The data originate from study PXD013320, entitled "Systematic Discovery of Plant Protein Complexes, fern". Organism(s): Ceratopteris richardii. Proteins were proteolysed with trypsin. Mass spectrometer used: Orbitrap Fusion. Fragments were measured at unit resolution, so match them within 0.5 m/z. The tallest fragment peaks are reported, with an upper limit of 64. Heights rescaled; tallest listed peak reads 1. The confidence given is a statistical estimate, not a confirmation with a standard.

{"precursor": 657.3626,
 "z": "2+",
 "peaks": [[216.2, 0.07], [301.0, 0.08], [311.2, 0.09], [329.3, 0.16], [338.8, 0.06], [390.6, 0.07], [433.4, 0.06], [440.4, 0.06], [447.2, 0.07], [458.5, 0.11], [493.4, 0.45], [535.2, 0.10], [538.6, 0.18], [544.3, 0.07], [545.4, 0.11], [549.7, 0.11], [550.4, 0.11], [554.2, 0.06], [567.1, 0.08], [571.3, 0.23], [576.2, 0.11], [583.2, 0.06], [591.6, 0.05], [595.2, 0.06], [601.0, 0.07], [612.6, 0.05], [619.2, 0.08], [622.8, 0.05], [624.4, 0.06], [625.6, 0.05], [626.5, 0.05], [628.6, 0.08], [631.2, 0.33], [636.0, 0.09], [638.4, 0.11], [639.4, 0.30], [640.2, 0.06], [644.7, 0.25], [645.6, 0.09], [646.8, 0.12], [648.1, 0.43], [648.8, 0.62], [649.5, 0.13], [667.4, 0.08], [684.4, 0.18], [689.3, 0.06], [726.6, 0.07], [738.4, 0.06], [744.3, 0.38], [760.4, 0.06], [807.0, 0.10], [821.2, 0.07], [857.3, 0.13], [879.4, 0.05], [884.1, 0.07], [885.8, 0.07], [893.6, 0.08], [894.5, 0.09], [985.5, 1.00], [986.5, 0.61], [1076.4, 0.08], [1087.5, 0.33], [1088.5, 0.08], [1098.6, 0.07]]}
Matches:
#1 NTLPQALSSVAGR (prob. 0.90)
Calculated monoisotopic mass: 1312.7099 Da
Matched intensity: 40%
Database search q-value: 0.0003
Protein match: peptidylprolyl isomerase (KP509_28G003400, A0A8T2RAL0)
Position in protein: 156-168
Precursor neutral mass: 1312.711 Da
Order not fixed by the main ion series: N1-T2, P4-Q5, S8-R13
Annotated peaks: 216.2: b2, 301.0: a3, 311.2: b3-H2O, 329.3: b3, 493.4: y10^2+, 549.7: y11^2+, 554.2: b5, 576.2: y6, 648.8: prec-H2O^2+, 689.3: y7, 738.4: b7, 760.4: y8, 894.5: b9-H2O, 985.5: y10, 986.5: y10 iso1, 1098.6: y11